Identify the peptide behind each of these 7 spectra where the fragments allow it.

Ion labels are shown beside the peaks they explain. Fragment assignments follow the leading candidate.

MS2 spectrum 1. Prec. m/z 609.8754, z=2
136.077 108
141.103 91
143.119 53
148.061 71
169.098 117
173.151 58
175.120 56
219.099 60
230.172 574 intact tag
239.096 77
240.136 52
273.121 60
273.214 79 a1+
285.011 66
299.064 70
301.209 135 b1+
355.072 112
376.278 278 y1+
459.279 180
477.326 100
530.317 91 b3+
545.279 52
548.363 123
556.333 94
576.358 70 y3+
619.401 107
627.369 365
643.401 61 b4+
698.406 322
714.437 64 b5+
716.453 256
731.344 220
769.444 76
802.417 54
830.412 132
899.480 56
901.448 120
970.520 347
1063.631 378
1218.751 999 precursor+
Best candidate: [+229.1629]-ATQLAEK[+229.1629]
Match confidence: leaning, 75%
Precursor neutral mass: 1217.736 Da

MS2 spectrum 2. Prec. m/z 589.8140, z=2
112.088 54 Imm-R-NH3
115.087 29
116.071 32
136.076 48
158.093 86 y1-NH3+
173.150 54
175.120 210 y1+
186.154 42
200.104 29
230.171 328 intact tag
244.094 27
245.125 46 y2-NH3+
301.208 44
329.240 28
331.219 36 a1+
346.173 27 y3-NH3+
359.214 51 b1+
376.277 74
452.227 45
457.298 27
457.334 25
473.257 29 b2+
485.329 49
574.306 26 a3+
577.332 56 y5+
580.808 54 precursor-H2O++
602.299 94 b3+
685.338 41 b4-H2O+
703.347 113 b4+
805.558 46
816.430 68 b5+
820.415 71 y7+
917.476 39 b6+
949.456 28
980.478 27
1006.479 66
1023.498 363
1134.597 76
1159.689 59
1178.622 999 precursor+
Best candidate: [+229.1629]-ENETLTSR
Match confidence: confident, 99%
Intensity explained: 67%
Precursor neutral mass: 1177.613 Da
Peptide ends: one end was not made by the enzyme
Order not fixed by the main ion series: none

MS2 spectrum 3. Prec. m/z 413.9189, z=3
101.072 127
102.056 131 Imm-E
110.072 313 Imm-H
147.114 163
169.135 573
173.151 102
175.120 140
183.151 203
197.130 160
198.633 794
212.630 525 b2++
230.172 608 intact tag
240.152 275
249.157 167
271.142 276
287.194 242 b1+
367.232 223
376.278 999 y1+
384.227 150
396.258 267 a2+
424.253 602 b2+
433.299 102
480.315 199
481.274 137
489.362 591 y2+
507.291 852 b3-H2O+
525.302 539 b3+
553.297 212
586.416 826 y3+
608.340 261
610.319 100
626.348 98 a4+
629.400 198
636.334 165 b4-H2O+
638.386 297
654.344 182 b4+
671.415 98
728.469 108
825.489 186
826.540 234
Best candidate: [+229.1629]-GHTEPLK[+229.1629]
Match confidence: confident, 99%
Intensity explained: 56%
Precursor neutral mass: 1238.735 Da
Peptide ends: one end was not made by the enzyme
Order not fixed by the main ion series: none

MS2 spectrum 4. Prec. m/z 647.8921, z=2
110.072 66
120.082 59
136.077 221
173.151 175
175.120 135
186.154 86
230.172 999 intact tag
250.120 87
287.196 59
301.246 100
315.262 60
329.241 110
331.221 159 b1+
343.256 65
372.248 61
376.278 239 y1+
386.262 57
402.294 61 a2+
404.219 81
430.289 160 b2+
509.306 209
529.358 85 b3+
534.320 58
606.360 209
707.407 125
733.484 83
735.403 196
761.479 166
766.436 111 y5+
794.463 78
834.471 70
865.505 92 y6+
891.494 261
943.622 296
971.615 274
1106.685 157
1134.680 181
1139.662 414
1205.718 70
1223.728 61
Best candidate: [+229.1629]-TVVSATMK[+229.1629]
Match confidence: leaning, 65%
Precursor neutral mass: 1293.770 Da

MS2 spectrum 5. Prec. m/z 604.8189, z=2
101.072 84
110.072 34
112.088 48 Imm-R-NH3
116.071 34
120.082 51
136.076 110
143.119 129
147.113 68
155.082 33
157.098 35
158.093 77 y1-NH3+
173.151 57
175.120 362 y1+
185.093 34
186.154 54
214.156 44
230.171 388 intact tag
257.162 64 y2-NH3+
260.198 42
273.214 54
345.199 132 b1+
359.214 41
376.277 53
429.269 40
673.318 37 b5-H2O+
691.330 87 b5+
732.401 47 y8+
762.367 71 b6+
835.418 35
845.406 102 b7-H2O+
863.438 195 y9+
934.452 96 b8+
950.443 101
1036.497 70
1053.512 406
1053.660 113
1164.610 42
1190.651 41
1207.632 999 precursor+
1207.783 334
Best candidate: [+229.1629]-DMGASATAVR at M+1
Match confidence: confident, 99%
Intensity explained: 56%
Precursor neutral mass: 1207.623 Da (M+1 peak)
Order not fixed by the main ion series: G3-S5, T7-A8

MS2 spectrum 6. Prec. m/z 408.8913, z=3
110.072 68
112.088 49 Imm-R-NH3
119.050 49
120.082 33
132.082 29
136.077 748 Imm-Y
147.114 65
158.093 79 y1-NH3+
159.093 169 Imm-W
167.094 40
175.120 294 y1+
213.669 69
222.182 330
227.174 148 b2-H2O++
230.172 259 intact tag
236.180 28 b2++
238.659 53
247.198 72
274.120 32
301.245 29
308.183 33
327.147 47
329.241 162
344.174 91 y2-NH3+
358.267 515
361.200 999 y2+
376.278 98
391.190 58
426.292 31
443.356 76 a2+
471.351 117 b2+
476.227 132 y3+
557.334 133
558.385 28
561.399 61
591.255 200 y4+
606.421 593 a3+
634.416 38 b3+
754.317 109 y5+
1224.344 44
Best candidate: K[+229.1629]IYDDWR
Match confidence: leaning, 65%
Other contenders: [+229.1629]-KIYDDWR [doubtful, 20%]
Precursor neutral mass: 1223.652 Da

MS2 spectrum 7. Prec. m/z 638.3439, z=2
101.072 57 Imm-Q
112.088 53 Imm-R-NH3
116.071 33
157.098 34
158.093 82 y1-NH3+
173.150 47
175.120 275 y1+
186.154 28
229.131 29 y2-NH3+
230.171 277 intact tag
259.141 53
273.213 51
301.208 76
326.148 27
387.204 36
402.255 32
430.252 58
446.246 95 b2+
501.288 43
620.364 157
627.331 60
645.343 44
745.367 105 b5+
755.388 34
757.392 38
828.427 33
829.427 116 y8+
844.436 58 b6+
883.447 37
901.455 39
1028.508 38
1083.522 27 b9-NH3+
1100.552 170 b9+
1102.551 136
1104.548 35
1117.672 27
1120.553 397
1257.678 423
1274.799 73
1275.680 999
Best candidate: [+229.1629]-TDQGNVANAR at M+1
Match confidence: tentative, 40%
Precursor neutral mass: 1274.673 Da (M+1 peak)

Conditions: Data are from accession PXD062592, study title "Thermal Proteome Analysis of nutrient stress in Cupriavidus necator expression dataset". Sample: Cupriavidus necator H16. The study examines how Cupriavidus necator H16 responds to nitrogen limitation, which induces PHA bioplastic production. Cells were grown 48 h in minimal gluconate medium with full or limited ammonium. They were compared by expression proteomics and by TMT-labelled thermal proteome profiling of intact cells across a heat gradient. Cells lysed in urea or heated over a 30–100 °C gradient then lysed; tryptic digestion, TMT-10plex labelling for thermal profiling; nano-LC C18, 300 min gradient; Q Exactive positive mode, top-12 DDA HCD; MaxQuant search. The peptides come from proteins digested with trypsin. Instrument: Q Exactive. Fragments with a clear isotope pattern were recalculated as singly charged ions.